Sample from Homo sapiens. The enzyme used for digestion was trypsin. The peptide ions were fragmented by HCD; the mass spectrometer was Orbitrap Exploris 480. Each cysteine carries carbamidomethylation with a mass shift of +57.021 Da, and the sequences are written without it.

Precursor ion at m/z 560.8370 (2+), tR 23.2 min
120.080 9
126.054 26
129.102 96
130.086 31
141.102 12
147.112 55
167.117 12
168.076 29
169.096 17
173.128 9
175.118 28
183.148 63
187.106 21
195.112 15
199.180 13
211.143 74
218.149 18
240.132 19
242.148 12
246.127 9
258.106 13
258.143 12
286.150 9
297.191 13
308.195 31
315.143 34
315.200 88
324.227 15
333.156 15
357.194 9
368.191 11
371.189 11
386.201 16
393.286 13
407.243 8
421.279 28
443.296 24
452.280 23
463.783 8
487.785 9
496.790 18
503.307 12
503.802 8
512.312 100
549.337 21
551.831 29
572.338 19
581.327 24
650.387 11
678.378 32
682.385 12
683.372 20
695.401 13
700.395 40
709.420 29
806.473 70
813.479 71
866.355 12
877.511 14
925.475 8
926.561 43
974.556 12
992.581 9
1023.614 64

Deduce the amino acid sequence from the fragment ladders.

At charge 2+, a precursor m/z of 560.8370 gives a neutral mass of 1119.659 Da.

y ions read from the C-terminal end; the starting point is water plus a proton (19.018):
y1 147.112: +128.094 = K
y2 218.149: +71.037 = A
y3 315.200: +97.051 = P
y4 443.296: +128.096 = K
y5 572.338: +129.042 = E
y6 700.395: +128.057 = Q
y7 813.479: +113.084 = L/I
y8 926.561: +113.082 = L/I
y9 1023.614: +97.053 = P
End of the y ladder to MH+: 97.05 = P

The b ladder begins at 1.007 (a proton) and is read from the N-terminus:
b2 195.112: +194.105 = a gap consistent with P + P
b3 308.195: +113.083 = L/I
b4 421.279: +113.084 = L/I
b5 549.337: +128.058 = Q
b6 678.378: +129.041 = E
b7 806.473: +128.095 = K
b9 974.556: +168.083 = perhaps A + P (order unknown)
Delta (MH+ - H2O - last b): 128.10 = K

PPLIQEKPAK, calculated mass 1119.665 Da, is the peptide that was matched. Caveat: nothing in these steps tells L from I.

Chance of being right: 99%
Peak labels: y1 147.112; y2 218.149; y3 315.200; y4 443.296; y5 572.338; y6 700.395; y7 813.479; y7^2 407.243; y8 926.561; y8^2 463.783; y9 1023.614; y9^2 512.312; b2 195.112; b3 308.195; b4 421.279; b5 549.337; b6 678.378; b7 806.473; b9 974.556; b9^2 487.785; y1-18 129.102; y1-17 130.086; y3-18 297.191; y6-18 682.385; y6-17 683.372; y9-18^2 503.307; y9-17^2 503.802; a2 167.117; a4 393.286; a6 650.387; precursor-18^2 551.831; internal PA-28 141.102; internal PA 169.096; internal PL-28 183.148; internal PL 211.143; internal EK-18 240.132; internal IQ 242.148; internal QE 258.106; internal EK 258.143; internal PLI 324.227; internal QEK-18 368.191; internal IQE 371.189; internal QEK 386.201; internal PLIQE 581.327; internal PLIQEK 709.420